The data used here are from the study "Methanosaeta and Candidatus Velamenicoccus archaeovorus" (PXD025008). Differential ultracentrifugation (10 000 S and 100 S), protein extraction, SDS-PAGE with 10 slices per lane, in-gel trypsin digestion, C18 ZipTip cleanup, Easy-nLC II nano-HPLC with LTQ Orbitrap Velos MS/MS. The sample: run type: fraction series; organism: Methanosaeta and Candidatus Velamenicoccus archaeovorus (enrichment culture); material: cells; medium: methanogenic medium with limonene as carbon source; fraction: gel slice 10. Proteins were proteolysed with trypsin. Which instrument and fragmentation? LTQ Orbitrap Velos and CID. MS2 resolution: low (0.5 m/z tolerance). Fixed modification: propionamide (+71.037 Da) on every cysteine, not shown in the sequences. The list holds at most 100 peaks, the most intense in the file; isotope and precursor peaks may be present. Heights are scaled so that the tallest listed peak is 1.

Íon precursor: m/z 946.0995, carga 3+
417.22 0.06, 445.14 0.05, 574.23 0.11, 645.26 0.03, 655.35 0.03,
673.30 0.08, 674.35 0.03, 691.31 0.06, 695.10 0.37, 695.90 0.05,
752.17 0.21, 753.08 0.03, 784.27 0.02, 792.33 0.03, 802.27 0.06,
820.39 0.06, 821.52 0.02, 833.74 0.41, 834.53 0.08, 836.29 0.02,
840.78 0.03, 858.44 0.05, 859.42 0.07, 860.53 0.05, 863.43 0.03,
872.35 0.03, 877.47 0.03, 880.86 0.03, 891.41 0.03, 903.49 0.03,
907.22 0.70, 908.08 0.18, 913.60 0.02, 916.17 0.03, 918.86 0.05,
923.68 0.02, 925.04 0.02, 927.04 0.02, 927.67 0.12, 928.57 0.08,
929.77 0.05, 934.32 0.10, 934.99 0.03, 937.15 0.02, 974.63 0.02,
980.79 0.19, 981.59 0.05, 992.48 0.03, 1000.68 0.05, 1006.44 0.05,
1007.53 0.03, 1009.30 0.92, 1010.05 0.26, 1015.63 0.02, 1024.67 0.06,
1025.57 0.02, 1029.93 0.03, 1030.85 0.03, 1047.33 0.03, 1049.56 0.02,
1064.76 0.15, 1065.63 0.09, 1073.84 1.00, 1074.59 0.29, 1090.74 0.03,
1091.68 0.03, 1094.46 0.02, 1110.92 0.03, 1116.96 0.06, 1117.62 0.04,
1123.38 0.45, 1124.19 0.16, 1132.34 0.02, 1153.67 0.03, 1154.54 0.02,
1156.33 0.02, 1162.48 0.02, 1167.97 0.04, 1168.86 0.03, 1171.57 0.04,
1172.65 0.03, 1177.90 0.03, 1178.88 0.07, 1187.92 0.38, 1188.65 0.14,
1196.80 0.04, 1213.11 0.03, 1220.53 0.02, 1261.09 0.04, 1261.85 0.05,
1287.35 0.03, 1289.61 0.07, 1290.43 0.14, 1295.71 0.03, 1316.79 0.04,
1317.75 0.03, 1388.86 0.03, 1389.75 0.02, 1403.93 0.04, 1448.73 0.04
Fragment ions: 927.67 y7; 695.10 y11++; 752.17 y12++; 833.74 y13++; 907.22 y14++; 980.79 y15++; 1009.30 y16++; 1073.84 y17++; 1123.38 y18++; 1187.92 y19++; 691.31 b6; 820.39 b7; 877.47 b8; 1171.57 b10; 1448.73 b12; 574.23 b5-H2O; 1064.76 y8 or y17-H2O++; 821.52 b7 iso1; 928.57 y7 iso1; 1172.65 b10 iso1
Best hit: EEGFEVEGFFYNPNIHPYSEYLR
Confidence: confident, 99%
Modified residues: none
Formula: C133H178N30O40
Mass error: -1.8 ppm
Intensity explained: 58%
Bond coverage: 10 of 22